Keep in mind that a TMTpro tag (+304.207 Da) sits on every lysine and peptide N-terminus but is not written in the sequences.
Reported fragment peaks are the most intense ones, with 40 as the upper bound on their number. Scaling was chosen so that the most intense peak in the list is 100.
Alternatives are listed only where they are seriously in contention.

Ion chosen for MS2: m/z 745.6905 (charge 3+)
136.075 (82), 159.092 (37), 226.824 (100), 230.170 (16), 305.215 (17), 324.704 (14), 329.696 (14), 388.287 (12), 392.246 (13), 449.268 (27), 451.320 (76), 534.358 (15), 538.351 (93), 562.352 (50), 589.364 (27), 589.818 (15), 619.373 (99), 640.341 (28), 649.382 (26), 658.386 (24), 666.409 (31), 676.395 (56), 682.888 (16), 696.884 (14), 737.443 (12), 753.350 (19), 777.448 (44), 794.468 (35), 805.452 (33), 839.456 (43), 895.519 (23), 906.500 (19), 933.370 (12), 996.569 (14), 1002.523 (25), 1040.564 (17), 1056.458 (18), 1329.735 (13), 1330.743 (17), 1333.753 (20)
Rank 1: GINSYYLTSDGSTM(+15.99)SYR (0.90)
Modifications: oxidation on M14
Chemical formula: C90[13C]7H148N22[15N]2O34S
Precursor error: +0.5 ppm
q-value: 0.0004
Order taken from the database: G1-N3, L7-R17
Assignments: imm(Y) = 136.075, whole tag = 305.215, b3 = 589.364, b4-H2O = 658.386, b4 = 676.395, y7-CH4SO = 753.350, b5 = 839.456, b6 = 1002.523, y10-CH4SO = 1056.458

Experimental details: Proteolysis: trypsin. The instrument used was Orbitrap Fusion Lumos.